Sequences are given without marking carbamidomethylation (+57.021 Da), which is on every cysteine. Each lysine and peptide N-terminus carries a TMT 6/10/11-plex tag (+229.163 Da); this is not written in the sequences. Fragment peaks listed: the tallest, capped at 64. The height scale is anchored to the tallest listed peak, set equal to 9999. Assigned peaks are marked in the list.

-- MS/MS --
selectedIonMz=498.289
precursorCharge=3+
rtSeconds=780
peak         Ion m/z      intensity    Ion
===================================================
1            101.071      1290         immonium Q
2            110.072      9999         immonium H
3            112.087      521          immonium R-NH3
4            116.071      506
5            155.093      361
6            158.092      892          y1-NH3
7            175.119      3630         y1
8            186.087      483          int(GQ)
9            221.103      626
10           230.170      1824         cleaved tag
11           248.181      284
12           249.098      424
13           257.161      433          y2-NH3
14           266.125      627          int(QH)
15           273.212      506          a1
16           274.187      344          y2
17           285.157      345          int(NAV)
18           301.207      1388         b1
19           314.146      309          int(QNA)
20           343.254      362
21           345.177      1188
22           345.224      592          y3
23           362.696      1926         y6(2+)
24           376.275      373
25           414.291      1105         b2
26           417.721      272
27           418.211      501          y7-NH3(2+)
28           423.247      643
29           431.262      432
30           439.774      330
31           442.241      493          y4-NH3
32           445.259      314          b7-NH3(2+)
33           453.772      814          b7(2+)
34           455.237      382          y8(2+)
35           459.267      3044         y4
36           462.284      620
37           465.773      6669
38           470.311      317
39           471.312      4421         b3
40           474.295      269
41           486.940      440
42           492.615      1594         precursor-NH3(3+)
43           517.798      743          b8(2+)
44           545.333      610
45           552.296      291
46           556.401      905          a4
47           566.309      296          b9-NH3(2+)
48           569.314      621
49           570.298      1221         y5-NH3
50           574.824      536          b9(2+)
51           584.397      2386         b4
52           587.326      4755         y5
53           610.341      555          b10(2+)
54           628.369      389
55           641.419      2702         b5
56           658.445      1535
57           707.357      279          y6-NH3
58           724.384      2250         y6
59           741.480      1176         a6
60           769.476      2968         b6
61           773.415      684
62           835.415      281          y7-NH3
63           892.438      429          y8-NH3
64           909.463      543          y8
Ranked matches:
  ALGLGQHQNAVR, probability 99%
Chemical formula: C61[13C]4H110N21[15N]O18 | Intensity explained: 77% | Backbone bonds with an ion: 11 of 11 | Measured neutral mass: 1491.845 Da | Residues the ladder does not order: none

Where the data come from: Source organism: Gallus gallus. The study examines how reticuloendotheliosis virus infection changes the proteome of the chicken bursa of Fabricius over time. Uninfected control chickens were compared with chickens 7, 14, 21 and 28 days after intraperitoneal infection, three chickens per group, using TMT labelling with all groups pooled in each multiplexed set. The sample: strain: specific-pathogen-free chicken; material: bursa of Fabricius; fraction: 5. enzyme=trypsin. Acquisition: HCD on Q Exactive Plus.